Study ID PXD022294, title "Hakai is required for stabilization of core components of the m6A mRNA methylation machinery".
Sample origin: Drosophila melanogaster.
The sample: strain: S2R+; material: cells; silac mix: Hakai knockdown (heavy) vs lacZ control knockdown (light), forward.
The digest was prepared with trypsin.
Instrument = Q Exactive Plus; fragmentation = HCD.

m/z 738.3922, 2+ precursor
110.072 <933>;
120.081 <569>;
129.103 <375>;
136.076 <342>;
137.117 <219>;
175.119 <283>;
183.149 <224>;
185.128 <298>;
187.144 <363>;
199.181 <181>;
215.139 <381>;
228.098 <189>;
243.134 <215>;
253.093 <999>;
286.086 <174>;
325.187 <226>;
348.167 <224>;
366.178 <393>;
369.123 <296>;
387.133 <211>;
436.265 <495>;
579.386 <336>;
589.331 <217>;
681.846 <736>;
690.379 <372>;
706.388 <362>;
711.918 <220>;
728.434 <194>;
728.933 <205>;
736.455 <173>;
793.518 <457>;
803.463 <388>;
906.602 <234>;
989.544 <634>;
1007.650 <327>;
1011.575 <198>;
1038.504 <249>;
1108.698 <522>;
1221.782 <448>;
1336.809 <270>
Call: LPNLDM(+15.99)FNLVQR
Confidence: high, 90%
Monoisotopic mass: 1474.7602 Da
Explained intensity: 19%
Cleavages seen: 4 of 11
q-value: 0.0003
Neutral mass: 1474.770 Da
Identified fragments: 681.846 is y11++, 120.081 is immonium F, 706.388 is precursor-CH4SO++, 175.119 is y1+, 1038.504 is y8+, 325.187 is b3+, 183.149 is a2+